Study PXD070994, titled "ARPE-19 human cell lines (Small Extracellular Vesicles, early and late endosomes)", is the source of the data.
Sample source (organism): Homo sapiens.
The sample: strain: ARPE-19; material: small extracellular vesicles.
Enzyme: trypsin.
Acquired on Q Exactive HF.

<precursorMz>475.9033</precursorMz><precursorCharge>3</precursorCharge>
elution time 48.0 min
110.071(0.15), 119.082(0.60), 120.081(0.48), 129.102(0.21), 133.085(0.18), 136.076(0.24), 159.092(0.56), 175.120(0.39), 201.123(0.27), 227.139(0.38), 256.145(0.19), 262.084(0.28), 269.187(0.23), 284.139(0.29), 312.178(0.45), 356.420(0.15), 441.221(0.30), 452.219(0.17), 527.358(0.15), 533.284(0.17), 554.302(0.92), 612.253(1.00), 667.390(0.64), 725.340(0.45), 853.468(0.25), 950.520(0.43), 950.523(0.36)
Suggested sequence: TC[Carbamidomethyl]VDPWLLEHR
Estimated confidence: confident
Modifications: carbamidomethylation on C2 | Share of listed intensity explained: 51% | Backbone bonds with an ion: 9 of 10 | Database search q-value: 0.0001 | Protein match: E3 ubiquitin-protein ligase RNF128 (RNF128, Q8TEB7) | Location: 302-312 | Taxon: Homo sapiens | Order taken from the database: T1-C2
Ions assigned:
110.071  imm. H
159.092  imm. W
175.120  y1+
256.145  internal PW-CO
262.084  b2+
284.139  internal PW
312.178  y2+
441.221  y3+
533.284  y8++
554.302  y4+
667.390  y5+
853.468  y6+
950.520  y7+